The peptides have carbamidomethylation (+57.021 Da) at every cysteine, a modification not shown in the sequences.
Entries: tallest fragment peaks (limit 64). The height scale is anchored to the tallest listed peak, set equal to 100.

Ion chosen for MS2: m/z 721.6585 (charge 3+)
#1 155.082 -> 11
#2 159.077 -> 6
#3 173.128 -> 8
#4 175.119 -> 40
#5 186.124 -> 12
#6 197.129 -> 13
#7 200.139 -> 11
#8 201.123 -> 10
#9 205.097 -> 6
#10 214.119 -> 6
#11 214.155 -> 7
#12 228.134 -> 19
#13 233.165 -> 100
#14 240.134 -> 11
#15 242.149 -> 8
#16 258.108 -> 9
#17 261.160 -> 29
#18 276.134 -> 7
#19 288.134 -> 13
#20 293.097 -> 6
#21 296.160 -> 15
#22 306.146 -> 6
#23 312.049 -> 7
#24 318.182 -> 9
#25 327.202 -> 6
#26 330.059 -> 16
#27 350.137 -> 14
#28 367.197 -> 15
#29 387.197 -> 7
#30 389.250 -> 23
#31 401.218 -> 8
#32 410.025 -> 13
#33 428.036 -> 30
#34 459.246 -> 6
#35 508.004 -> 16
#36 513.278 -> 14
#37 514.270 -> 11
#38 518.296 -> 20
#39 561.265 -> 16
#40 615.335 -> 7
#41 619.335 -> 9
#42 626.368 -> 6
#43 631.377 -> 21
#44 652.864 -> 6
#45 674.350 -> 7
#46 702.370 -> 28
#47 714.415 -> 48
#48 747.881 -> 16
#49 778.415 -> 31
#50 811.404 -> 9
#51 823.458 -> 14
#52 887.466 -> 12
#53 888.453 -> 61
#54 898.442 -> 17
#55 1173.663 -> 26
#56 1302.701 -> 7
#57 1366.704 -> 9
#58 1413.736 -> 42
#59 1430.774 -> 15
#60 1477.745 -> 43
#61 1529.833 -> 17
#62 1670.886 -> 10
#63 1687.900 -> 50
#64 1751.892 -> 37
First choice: CDCGFQLEAALSHIAEEGR
Reliability: 0.90
Calculated mass: 2161.9521 Da
Backbone bonds with an ion: 5 of 18
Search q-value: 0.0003
Measured neutral mass: 2161.954 Da
Order not fixed by the main ion series: C1-L11, A15-G18
Interpreted peaks:
y1 175.119
y5 561.265
y6 674.350
y7 811.404
y8 898.442

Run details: Proteins were proteolysed with trypsin.